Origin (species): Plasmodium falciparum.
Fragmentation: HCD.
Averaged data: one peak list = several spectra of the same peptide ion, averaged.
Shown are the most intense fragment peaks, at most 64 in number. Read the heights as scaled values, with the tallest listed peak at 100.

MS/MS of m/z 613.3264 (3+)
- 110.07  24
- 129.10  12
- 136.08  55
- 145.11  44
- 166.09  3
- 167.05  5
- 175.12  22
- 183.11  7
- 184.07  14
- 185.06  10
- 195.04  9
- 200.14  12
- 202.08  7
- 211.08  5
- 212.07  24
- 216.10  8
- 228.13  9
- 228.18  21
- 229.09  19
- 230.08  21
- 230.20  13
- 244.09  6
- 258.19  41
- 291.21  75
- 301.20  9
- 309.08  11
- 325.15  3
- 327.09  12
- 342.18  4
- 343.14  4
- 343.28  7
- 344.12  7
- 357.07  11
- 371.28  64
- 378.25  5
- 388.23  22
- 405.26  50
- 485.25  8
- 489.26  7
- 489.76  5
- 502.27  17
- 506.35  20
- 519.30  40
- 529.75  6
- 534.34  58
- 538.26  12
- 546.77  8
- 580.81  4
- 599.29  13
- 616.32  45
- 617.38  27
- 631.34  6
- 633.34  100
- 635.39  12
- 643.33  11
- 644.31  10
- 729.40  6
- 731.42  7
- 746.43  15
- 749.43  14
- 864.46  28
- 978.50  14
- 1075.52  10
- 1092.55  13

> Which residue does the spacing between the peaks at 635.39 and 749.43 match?
Spacing 114.04 -> asparagine (N), residue mass 114.04.

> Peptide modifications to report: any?
Yes. Modification entry: an iTRAQ 4-plex tag on the N-terminus and an iTRAQ 4-plex tag on K13.

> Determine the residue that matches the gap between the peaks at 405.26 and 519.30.
It works out to 114.04, which fits asparagine (N) (residue mass 114.04).

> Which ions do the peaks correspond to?
- 136.08: immonium Y
- 145.11: whole tag
- 200.14: int(NI-CO)
- 202.08: int(ND-CO)
- 216.10: int(TN)
- 228.13: int(NI)
- 229.09: int(NN)
- 230.08: int(ND)
- 230.20: a1
- 258.19: b1
- 291.21: y1
- 342.18: int(NNI)
- 343.14: int(NNN)
- 343.28: a2
- 344.12: int(NDN)
- 371.28: b2
- 388.23: y2-NH3
- 405.26: y2
- 502.27: y3-NH3
- 506.35: a3
- 519.30: y3
- 534.34: b3
- 616.32: y4-NH3
- 617.38: b4-H2O
- 633.34: y4
- 635.39: b4
- 644.31: y10-NH3(2+)
- 729.40: y5-NH3
- 731.42: b5-H2O
- 746.43: y5
- 749.43: b5
- 864.46: b6
- 978.50: b7
- 1075.52: b8-NH3
- 1092.55: b8

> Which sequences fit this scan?
* (itraq4)-LIYTNDNNINNNK(itraq4): very strong

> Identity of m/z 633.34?
The m/z 633.34 peak is y4, meaning the last 4 residues (NNNK), charge 1+.

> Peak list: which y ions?
y1, y2, y3, y4 and y5.